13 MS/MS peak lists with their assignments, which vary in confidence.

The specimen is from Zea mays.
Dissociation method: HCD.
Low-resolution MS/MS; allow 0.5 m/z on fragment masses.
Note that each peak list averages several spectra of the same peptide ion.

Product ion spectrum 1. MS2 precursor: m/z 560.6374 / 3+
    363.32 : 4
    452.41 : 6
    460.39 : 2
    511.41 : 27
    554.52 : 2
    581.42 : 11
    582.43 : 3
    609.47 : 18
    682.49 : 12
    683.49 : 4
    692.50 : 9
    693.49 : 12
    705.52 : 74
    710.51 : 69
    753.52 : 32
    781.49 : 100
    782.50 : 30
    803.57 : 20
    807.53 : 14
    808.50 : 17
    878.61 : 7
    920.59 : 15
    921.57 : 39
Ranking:
* RQQPAEAPPPPPAPAR: fairly confident
Bonds covered: 7 of 15
What each peak is:
511.41  y5
581.42  b5
582.43  b5+i
682.49  a6
692.50  b6-18
693.49  b6-17
705.52  y7
710.51  b6
753.52  b15(2+)
781.49  b7
782.50  b7+i
878.61  b8

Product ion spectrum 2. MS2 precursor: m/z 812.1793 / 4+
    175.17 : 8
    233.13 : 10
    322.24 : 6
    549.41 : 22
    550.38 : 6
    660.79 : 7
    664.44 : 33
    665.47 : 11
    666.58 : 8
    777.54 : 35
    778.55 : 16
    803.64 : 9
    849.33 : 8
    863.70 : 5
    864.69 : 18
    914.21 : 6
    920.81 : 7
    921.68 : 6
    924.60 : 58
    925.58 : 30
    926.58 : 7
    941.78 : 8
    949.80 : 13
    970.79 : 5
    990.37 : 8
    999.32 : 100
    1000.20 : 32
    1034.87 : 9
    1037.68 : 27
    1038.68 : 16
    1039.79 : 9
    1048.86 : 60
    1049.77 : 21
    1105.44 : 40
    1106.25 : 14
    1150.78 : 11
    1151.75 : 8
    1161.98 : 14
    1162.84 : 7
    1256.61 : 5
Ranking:
* VGLTGLTVAEHFRDAEGQDVLLFIDNIFR: fairly confident
Bonds covered: 11 of 28
Source protein: ATP synthase subunit beta, mitochondrial (ATPB, P19023)
What each peak is:
175.17  y1
322.24  y2
549.41  y4
550.38  y4+i
664.44  y5
665.47  y5+i
777.54  y6
778.55  y6+i
849.33  b16(2+)
924.60  y7
925.58  y7+i
941.78  b18(2+)
990.37  b19-18(2+)
999.32  b19(2+)
1037.68  y8
1038.68  y8+i
1048.86  b20(2+)
1105.44  b21(2+)
1150.78  y9
1151.75  y9+i
1161.98  b22(2+)

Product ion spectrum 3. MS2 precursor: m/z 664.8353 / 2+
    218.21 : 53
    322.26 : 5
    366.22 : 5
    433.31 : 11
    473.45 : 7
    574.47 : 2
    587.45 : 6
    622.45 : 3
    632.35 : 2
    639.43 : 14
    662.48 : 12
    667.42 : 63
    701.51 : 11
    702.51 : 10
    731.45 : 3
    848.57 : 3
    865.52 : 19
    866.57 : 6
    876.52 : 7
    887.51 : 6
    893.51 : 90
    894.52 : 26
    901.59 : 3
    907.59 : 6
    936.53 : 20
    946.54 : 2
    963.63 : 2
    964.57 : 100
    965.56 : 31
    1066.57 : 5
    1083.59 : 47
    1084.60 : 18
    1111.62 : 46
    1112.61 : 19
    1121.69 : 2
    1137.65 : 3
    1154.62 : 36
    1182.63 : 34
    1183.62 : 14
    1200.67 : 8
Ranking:
* RFESFPEAFAK: confident
Bonds covered: 6 of 10
What each peak is:
218.21  y2
433.31  b3
639.43  a5
662.48  y6
667.42  b5
865.52  a7
876.52  b7-17
893.51  b7
894.52  b7+i
936.53  a8
946.54  b8-18
964.57  b8
965.56  b8+i
1111.62  b9
1112.61  b9+i
1154.62  a10 or y10-18
1182.63  b10
1183.62  b10+i

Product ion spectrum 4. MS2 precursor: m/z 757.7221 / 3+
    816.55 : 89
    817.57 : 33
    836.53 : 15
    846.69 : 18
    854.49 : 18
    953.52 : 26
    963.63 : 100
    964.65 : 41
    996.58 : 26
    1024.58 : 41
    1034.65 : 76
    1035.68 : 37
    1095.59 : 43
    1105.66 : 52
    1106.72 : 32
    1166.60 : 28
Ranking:
* VATEHWGTAAAAAAFDADLVRK: fairly confident
Bonds covered: 7 of 21
What each peak is:
816.55  y7
817.57  y7+i
854.49  a8
953.52  b9
963.63  y8
964.65  y8+i
996.58  a10
1024.58  b10
1034.65  y9
1035.68  y9+i
1095.59  b11
1105.66  y10
1106.72  y10+i
1166.60  b12

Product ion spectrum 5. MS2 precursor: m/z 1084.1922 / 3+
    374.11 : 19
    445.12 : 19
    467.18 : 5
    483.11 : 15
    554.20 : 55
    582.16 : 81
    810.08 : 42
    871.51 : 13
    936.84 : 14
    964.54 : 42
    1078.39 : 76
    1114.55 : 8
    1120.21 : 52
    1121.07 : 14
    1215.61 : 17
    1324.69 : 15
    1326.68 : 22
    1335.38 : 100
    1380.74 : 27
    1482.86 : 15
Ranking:
* VNC[Carbamidomethyl]AHPGYVSTDMTVHTGPLTPEQGAANVVK: tentative
What each peak is:
374.11  b3
445.12  b4
554.20  a5
582.16  b5
810.08  y16(2+)
964.54  b18(2+)
1078.39  precursor-18(3+)
1120.21  b21(2+)
1335.38  y26(2+)
1380.74  y14

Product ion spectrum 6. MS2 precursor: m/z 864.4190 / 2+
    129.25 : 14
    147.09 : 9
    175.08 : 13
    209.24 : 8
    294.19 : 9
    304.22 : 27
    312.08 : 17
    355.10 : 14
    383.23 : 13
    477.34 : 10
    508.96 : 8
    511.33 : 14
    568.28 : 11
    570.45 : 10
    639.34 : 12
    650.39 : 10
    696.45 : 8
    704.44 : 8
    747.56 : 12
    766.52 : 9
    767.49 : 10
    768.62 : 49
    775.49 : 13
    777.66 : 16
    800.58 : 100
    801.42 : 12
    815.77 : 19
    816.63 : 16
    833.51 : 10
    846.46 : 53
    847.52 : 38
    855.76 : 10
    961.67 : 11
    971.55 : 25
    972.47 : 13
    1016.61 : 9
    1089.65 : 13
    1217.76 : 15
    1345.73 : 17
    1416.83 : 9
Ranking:
* SSHAGAGAGAGAGALDASATK: confident
Bonds covered: 10 of 20
What each peak is:
129.25  y1-18
147.09  a2 or y1
175.08  b2
294.19  b3-18
312.08  b3
383.23  b4
477.34  y5
511.33  b6
568.28  b7
639.34  b8
696.45  b9
767.49  b10
768.62  y19-18(2+)
777.66  y19(2+)
833.51  y9
855.76  precursor-18(2+)
961.67  y11
1089.65  y13
1217.76  y15
1345.73  y17
1416.83  y18

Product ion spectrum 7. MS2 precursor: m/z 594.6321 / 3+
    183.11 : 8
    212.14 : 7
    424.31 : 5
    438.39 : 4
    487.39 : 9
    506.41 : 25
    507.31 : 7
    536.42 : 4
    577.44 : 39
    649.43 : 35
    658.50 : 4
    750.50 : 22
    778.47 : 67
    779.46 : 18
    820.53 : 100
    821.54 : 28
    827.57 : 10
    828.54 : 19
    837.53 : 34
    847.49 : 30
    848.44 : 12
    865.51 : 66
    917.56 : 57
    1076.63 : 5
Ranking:
* RLTDYESPGGEAAFLR: fairly confident
Bonds covered: 7 of 15
What each peak is:
424.31  b7-18(2+)
506.41  y4
507.31  y4+i
577.44  y5
649.43  b5
750.50  a6
778.47  b6
779.46  b6+i
820.53  y8
821.54  y8+i
837.53  a7
847.49  b7-18
865.51  b7
917.56  y9
1076.63  b10

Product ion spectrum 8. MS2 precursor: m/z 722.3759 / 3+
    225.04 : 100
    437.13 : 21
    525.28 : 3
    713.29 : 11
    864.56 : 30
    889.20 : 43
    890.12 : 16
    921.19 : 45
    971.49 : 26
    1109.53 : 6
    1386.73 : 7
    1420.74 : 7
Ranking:
* SHVIVM[Oxidation]GATN[Deamidated]RPNSIDPALR: doubtful
* SHVIVM[Oxidation]GATNRPN[Deamidated]SIDPALR: doubtful
The doubt is over which residue is modified.
What each peak is, taking the likeliest candidate:
225.04  b2
437.13  b4
713.29  y13(2+)
864.56  y16(2+)
921.19  y17(2+)
971.49  y18(2+)

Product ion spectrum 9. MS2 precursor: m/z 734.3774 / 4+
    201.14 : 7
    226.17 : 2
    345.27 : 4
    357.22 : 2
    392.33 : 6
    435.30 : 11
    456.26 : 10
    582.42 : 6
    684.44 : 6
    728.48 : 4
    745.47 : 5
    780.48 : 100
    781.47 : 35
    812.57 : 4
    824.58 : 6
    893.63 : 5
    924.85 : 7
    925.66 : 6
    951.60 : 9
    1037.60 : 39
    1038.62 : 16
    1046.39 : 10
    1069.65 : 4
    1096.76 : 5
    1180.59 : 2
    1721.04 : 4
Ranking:
* SAEASDALVEIKPGEIGMVSGIPEEHLR: fairly confident
Bonds covered: 7 of 27
What each peak is:
745.47  b8
780.48  y6
781.47  y6+i
812.57  y15(2+)
893.63  y7
1037.60  y9
1038.62  y9+i
1046.39  y19(2+)
1721.04  y16

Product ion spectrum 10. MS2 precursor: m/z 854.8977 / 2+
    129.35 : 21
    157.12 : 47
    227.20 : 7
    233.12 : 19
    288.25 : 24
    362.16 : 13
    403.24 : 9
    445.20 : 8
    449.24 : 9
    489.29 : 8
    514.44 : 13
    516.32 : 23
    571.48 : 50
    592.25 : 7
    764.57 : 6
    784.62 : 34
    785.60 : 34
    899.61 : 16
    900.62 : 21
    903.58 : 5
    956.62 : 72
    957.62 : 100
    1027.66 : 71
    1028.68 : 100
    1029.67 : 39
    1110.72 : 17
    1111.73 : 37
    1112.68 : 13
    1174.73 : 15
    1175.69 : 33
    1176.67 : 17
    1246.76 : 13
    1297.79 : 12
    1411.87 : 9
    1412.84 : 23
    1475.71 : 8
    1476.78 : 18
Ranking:
* TMDDAM[Oxidation]AGDN[Deamidated]VGLLLR: confident
Bonds covered: 10 of 15
What each peak is:
157.12  y1-18
233.12  b2
288.25  y2
445.20  b4-18
514.44  y4
516.32  b5-18
571.48  y5
785.60  y7
900.62  y8
957.62  y9
1028.68  y10
1029.67  y10+i
1175.69  y11
1176.67  y11+i
1246.76  y12
1476.78  y14

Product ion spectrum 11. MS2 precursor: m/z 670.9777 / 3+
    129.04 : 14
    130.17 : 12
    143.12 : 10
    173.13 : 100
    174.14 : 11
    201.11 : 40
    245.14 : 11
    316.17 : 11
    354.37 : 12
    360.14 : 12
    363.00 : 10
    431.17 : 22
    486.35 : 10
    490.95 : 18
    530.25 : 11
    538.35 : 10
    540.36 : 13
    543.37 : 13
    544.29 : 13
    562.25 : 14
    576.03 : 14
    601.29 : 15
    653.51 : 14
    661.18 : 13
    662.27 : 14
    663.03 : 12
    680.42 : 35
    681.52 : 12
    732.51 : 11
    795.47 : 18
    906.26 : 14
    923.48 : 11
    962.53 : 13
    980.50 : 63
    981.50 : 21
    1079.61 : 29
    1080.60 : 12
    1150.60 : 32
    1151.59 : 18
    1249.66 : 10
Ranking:
* SLMDDEAVAVGGAN[Deamidated]HSHATK: confident
Bonds covered: 11 of 19
What each peak is:
173.13  a2
201.11  b2
490.95  y10(2+)
540.36  y11(2+)
543.37  y5
562.25  b5
576.03  y12(2+)
661.18  y14(2+)
680.42  y6
681.52  y6+i
795.47  y7
906.26  y18(2+)
923.48  y9
962.53  y19(2+) or y10-18
980.50  y10
981.50  y10+i
1079.61  y11
1080.60  y11+i
1150.60  y12
1151.59  y12+i
1249.66  y13

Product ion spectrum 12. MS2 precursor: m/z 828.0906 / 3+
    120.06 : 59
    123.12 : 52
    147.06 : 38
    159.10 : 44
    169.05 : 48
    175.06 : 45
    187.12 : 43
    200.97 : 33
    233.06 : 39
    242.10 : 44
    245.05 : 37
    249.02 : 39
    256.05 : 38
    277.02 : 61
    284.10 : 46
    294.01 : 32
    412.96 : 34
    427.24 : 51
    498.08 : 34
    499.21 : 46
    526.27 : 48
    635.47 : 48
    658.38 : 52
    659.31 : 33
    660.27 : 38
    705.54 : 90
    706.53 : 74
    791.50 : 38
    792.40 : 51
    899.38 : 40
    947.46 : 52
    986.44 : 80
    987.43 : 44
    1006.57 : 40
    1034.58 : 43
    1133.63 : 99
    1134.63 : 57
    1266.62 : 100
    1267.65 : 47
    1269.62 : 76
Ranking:
* VAAAAAAAGESEDVPWSAGLAEVLAR: fairly confident
Bonds covered: 7 of 25
What each peak is:
159.10  immonium W
175.06  y1
242.10  b3
526.27  b7
635.47  y12(2+)
658.38  y6
792.40  b17(2+)
899.38  y9
986.44  y10
987.43  y10+i
1269.62  y12

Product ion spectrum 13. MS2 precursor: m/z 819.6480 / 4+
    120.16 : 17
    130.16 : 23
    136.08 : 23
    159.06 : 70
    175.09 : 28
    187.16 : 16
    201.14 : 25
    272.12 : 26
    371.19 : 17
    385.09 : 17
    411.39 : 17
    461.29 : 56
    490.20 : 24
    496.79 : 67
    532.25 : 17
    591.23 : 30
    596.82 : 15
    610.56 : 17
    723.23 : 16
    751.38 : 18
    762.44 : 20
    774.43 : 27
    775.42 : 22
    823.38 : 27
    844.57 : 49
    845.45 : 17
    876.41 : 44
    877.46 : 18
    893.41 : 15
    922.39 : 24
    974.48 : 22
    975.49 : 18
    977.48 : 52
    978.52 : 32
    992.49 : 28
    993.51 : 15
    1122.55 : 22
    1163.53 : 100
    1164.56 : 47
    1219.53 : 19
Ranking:
* VPPEEAGAAVAAESSTGTWTTVWTDGLTSLDR: fairly confident
Bonds covered: 11 of 31
Source protein: Ribulose bisphosphate carboxylase large chain (rbcL, P00874)
What each peak is:
159.06  immonium W
175.09  y1
272.12  y2-18
385.09  y3-18
461.29  b10(2+)
490.20  y4
496.79  b11(2+)
532.25  b12(2+)
591.23  y5
596.82  b13(2+)
751.38  b8
876.41  y8
877.46  y8+i
893.41  a10
974.48  b11-18
977.48  y9
978.52  y9+i
992.49  b11
993.51  b11+i
1163.53  y10
1164.56  y10+i